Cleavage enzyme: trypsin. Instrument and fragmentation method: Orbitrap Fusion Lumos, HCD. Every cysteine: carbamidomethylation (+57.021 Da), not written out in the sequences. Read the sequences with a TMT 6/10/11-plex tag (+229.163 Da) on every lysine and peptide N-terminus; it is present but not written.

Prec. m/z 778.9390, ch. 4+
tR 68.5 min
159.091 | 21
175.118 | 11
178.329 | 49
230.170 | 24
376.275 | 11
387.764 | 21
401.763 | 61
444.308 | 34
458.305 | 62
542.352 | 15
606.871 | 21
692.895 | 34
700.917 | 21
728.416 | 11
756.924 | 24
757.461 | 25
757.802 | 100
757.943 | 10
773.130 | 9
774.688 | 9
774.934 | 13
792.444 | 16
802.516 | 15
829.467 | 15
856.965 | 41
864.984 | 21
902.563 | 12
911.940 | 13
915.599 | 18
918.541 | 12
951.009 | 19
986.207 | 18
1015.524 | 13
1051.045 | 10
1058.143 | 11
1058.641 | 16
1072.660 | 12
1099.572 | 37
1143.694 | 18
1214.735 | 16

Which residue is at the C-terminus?
Arginine, i.e. R.

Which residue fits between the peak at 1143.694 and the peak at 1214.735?
Observed 71.041, residue mass 71.037, matched to alanine (A).

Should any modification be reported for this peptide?
No reportable modification.

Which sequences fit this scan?
KSQLPAEGDAGAEWAAAVLKQER
Est. probability: 99%
Alternatives: none

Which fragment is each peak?
- 159.091: imm W
- 175.118: y1
- 230.170: cleaved tag
- 401.763: b3²⁺
- 458.305: b4²⁺
- 542.352: b6²⁺
- 606.871: b7²⁺
- 692.895: b9²⁺
- 700.917: y10²⁺
- 728.416: b10²⁺
- 756.924: b11²⁺
- 774.688: prec-NH3⁴⁺
- 774.934: prec-NH3⁴⁺ 13C
- 792.444: b12²⁺
- 802.516: b3
- 829.467: y13²⁺
- 856.965: b13²⁺
- 864.984: y14²⁺
- 902.563: y5
- 915.599: b4
- 951.009: y16²⁺
- 1015.524: y17²⁺
- 1051.045: y18²⁺
- 1072.660: y7
- 1099.572: y19²⁺
- 1143.694: y8
- 1214.735: y9

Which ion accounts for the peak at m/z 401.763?
m/z 401.763 is assigned as b3²⁺, that is, the first 3 residues (KSQ), charge 2+.

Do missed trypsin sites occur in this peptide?
The peptide has 2, after K1 and K20.